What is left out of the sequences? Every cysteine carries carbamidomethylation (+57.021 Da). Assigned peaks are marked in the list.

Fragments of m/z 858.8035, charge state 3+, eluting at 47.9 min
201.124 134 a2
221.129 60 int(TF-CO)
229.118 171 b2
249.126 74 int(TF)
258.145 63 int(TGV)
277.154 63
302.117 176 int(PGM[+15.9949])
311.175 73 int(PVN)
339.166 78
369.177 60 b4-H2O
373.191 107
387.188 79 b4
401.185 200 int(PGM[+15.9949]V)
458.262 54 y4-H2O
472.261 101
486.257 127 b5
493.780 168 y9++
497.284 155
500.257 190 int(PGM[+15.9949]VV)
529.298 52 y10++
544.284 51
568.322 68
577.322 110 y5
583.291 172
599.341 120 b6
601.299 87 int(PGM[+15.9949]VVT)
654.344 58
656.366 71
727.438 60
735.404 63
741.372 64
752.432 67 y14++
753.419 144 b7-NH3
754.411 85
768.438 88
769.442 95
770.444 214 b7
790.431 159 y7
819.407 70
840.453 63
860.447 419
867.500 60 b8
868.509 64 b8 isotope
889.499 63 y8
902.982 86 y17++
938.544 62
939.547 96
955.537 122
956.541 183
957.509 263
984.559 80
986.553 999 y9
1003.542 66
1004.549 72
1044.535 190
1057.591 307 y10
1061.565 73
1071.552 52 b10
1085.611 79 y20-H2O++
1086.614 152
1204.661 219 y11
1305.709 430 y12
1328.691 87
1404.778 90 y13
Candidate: VETGVLK[+43.0058]PGM[+15.9949]VVTFAPVNVTTEVK
Probability: 0.80
Close rivals: VETGVLK[+43.0058]P[+15.9949]GMVVTFAPVNVTTEVK (0.05)
The site of the modification is ambiguous.

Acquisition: The origin of the sample is Homo sapiens. Recorded for this sample: treatment: bait: biotinylated LINC00955 RNA probe. The protease here was trypsin. Mass spectrometer: Q Exactive HF. Fragmentation method: HCD.